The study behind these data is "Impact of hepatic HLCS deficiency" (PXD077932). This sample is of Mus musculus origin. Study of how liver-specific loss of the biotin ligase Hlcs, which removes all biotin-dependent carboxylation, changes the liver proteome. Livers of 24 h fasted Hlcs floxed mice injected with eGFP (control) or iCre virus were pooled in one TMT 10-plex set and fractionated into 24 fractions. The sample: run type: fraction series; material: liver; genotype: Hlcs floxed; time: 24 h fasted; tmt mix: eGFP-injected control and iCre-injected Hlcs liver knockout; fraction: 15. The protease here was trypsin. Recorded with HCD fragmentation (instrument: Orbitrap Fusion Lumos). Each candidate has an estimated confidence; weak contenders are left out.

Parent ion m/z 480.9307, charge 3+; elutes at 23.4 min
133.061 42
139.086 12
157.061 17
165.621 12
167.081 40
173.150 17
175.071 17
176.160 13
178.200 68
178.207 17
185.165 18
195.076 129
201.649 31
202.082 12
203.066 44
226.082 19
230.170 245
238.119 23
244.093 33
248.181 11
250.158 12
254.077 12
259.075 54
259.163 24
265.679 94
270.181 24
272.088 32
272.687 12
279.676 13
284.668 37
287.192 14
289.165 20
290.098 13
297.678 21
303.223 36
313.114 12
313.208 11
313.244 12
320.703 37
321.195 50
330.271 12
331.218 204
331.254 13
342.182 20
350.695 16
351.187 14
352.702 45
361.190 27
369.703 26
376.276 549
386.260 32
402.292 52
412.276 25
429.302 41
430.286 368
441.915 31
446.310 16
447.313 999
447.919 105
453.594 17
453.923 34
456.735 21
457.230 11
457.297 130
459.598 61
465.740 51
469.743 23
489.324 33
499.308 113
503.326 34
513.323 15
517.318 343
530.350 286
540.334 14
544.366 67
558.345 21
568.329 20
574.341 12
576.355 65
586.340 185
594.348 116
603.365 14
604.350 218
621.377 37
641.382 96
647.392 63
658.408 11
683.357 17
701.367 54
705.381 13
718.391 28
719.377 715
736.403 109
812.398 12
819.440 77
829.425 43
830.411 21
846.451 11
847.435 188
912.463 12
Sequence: (+229.16)-TVSSDQM(+15.99)AK(+229.16) 99%
Explained intensity: 73%
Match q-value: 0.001
Taxon: Mus musculus
Order not shown by the fragments: none
Assignments: 157.061 is int SS-H2O, 175.071 is int SS, 203.066 is int SD, 230.170 is intact tag, 244.093 is int DQ, 265.679 is y3-CH4SO^2, 272.088 is int SSD-H2O, 289.165 is y3-NH3^2, 290.098 is int SSD, 297.678 is y3^2, 303.223 is a1, 331.218 is b1, 376.276 is y1, 402.292 is a2, 412.276 is b2-H2O, 429.302 is y2-H2O, 430.286 is b2, 447.313 is y2, 459.598 is precursor-CH4SO^3, 489.324 is a3, 499.308 is b3-H2O, 517.318 is b3, 530.350 is y3-CH4SO, 576.355 is a4, 586.340 is b4-H2O, 594.348 is y3, 604.350 is b4, 658.408 is y4-CH4SO, 701.367 is b5-H2O, 705.381 is y4-NH3, 719.377 is b5, 819.440 is a6, 829.425 is b6-H2O, 830.411 is b6-NH3, 847.435 is b6